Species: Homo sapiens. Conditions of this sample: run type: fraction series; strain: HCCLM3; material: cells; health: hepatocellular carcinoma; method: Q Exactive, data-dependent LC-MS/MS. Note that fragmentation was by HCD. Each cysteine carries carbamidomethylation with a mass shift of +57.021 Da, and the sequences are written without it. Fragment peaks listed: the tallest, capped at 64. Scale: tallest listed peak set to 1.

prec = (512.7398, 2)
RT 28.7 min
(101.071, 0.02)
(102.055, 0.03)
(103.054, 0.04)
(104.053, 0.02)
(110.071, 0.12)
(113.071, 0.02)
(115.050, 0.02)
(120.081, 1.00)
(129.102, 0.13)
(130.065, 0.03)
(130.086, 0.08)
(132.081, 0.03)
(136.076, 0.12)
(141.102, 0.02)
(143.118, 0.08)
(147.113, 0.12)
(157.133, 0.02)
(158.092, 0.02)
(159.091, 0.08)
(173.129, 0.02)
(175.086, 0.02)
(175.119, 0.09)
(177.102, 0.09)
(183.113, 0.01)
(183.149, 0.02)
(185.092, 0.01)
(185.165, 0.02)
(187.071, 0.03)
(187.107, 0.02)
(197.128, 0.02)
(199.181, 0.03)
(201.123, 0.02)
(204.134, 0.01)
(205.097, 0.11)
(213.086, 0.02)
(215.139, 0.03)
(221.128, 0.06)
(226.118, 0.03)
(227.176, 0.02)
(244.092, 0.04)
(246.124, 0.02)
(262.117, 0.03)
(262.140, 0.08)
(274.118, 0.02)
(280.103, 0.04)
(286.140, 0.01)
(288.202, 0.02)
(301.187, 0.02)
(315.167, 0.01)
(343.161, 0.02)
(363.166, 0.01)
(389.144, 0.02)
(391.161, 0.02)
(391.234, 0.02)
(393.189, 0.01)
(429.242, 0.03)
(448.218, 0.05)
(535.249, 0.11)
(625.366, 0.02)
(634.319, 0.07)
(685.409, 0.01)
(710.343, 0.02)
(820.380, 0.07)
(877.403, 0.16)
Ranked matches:
1. FGGEVSWDK | secure, 99%
Mods: none | Chemical formula: C47H65N11O15 | Mass error: -1.1 ppm | Cleavages seen: 8 of 8 | From protein: Pescadillo homolog (PES1, O00541) | Species: Homo sapiens | Precursor neutral mass: 1023.465 Da
Explained peaks: E immonium = 102.055; internal GG = 115.050; F immonium = 120.081; y1-H2O = 129.102; y1-NH3 = 130.086; y1 = 147.113; W immonium = 159.091; a2 = 177.102; internal GE = 187.071; internal VS = 187.107; b2 = 205.097; internal GGE = 244.092; internal SW-CO = 246.124; b3 = 262.117; y2 = 262.140; internal SW = 274.118; internal GEV = 286.140; internal GGEV = 343.161; a4 = 363.166; internal SWD = 389.144; b4 = 391.161; y3 = 448.218; y4 = 535.249; y5 = 634.319; y7 = 820.380; y8 = 877.403